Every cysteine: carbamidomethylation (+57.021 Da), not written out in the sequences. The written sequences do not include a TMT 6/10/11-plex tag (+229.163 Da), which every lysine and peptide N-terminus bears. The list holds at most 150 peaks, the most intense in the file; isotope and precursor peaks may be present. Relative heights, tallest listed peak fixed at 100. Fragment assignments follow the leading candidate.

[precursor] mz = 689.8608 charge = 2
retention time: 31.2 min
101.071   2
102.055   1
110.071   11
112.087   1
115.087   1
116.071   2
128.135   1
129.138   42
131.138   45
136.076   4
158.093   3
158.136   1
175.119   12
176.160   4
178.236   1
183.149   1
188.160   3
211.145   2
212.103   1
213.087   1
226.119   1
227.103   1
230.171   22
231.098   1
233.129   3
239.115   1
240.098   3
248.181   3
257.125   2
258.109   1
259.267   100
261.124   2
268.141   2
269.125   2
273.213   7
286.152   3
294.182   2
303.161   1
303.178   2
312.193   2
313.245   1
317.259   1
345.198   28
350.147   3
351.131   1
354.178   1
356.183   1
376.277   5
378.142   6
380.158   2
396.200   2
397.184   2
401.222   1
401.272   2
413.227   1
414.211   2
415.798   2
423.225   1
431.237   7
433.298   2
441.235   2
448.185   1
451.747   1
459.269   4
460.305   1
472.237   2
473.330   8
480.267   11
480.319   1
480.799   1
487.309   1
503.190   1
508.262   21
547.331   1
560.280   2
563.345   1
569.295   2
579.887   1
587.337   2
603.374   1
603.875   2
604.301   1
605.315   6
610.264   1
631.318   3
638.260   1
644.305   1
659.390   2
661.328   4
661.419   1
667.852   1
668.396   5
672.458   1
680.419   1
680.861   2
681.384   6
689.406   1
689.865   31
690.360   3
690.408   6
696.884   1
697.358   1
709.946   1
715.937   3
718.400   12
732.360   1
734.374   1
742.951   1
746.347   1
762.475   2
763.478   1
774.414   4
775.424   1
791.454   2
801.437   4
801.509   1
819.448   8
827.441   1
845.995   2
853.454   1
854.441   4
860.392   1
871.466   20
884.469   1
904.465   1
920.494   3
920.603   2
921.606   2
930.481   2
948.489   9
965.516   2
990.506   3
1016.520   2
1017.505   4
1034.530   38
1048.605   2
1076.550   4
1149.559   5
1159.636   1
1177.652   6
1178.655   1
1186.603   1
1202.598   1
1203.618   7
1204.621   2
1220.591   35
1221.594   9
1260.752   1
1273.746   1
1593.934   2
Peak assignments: immonium Q 101.071 | immonium E 102.055 | immonium R-NH3 112.087 | reporter ion 128.135 | reporter ion 129.138 | reporter ion 131.138 | immonium Y 136.076 | y1-NH3 158.093 | y1 175.119 | whole tag 230.171 | y2-NH3 286.152 | internal PLT-H2O 294.182 | y2 303.178 | internal PLT 312.193 | b1 345.198 | y3-H2O 413.227 | y3-NH3 414.211 | y3 431.237 | internal PLTE 441.235 | a2 480.267 | b2 508.262 | y4 560.280 | internal PLTEQ 569.295 | b3 605.315 | y5-NH3 644.305 | y5 661.328 | precursor-H2O++ 680.861 | precursor++ 689.865 | a4 690.408 | internal PLTEQQ 697.358 | b4 718.400 | y6 774.414 | y6 13C 775.424 | a5 791.454 | b5-H2O 801.437 | b5 819.448 | y7-H2O 853.454 | y7-NH3 854.441 | y7 871.466 | a6 920.494 | b6-H2O 930.481 | b6 948.489 | y8-H2O 1016.520 | y8-NH3 1017.505 | y8 1034.530 | b7 1076.550 | b8-H2O 1186.603
Interpretation: DYPLTEQQR 0.99
Chemical formula: C57[13C]4H96N15[15N]O20
Bond coverage: 8 of 8
Protein match: tRNA (guanine-N(1)-)-methyltransferase (trmD, A0A085CBL2)
Organism: Bacillus subtilis
Neutral mass: 1377.707 Da
Order taken from the database: none

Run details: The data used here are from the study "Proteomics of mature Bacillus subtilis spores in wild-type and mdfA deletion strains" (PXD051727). The material is from Bacillus subtilis PY79. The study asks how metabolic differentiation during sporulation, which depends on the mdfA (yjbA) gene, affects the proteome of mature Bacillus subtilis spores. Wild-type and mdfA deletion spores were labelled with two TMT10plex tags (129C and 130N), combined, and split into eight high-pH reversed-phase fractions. Sample details: strain: PY79; material: mature spores; extract: high pH reversed-phase peptide fraction; fraction: 1. The proteins underwent trypsin digestion. The mass spectrometer was Orbitrap Fusion.